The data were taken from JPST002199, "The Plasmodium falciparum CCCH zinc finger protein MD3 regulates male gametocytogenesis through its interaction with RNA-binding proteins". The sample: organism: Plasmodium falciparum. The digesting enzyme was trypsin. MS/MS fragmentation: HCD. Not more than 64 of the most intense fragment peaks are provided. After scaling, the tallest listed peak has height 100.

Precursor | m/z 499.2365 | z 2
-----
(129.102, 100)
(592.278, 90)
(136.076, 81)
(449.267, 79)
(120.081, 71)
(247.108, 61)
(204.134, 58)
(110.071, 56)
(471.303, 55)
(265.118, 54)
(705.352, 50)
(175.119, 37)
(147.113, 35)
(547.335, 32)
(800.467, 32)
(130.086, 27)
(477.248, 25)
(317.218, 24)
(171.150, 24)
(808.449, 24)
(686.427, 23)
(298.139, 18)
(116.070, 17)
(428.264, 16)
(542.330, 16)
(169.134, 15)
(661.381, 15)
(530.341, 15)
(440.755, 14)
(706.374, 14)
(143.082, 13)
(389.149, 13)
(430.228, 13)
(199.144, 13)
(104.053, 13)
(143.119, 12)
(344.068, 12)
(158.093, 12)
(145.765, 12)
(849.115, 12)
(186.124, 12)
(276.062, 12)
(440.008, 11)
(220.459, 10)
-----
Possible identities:
1) EYLDC[+57.0215]LGK, 65%
2) EYLDC[+57.0215]IGK, 35%
Assignments for the first candidate: 147.113 [y1], 204.134 [y2], 317.218 [y3], 477.248 [y4], 592.278 [y5], 705.352 [y6], 129.102 [y1-H2O], 130.086 [y1-NH3], 186.124 [y2-H2O], 265.118 [a2], 389.149 [internal LDC[+57.0215]], 136.076 [immonium Y]